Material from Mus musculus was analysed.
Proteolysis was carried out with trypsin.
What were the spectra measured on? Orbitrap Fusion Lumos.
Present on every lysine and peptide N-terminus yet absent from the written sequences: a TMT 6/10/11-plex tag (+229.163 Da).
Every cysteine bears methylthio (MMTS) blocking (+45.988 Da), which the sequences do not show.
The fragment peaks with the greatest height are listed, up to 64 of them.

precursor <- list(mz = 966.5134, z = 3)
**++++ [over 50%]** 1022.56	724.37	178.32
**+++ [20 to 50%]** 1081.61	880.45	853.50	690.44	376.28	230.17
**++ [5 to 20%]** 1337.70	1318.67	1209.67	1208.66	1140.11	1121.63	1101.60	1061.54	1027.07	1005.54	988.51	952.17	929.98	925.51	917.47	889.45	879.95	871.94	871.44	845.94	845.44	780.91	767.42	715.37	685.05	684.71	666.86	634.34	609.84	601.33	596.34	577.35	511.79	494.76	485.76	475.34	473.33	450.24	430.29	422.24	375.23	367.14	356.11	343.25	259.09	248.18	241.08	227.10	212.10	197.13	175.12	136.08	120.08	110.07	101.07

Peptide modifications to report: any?
Nope.

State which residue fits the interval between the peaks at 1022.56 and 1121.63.
Gap of 99.07 observed, consistent with residue mass 99.07 for valine (V).

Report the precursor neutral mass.
2896.518 Da, found by subtracting 1.00728 from the m/z and multiplying the difference by 3.

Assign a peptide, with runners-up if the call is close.
LSFLYLDHNDLESVPPNLPESLR, very strong, 99%

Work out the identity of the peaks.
[(175.12, "y1 +R"), (375.23, "y3 +SL"), (601.33, "y5 +PE"), (925.51, "y8 +PNL"), (1022.56, "y9 +P"), (511.79, "y9²⁺"), (1121.63, "y10 +V"), (1208.66, "y11 +S"), (1337.70, "y12 +E"), (343.25, "b1 +L"), (430.29, "b2 +S"), (577.35, "b3 +F"), (690.44, "b4 +L"), (853.50, "b5 +Y"), (1081.61, "b7 +LD"), (609.84, "b8²⁺ +H"), (666.86, "b9²⁺ +N"), (724.37, "b10²⁺ +D"), (780.91, "b11²⁺ +L"), (845.44, "b12²⁺ +E"), (1005.54, "y9-NH3"), (715.37, "b10-H2O²⁺"), (879.95, "b13-H2O²⁺"), (929.98, "b14-NH3²⁺"), (197.13, "internal-VP"), (212.10, "internal-PN"), (227.10, "internal-PE"), (367.14, "internal-DHN"), (422.24, "internal-PPNL"), (110.07, "imm H"), (120.08, "imm F"), (136.08, "imm Y"), (230.17, "cleaved tag"), (845.94, "b12²⁺ M+1"), (880.45, "b13-H2O²⁺ M+1"), (1209.67, "y11 M+1")]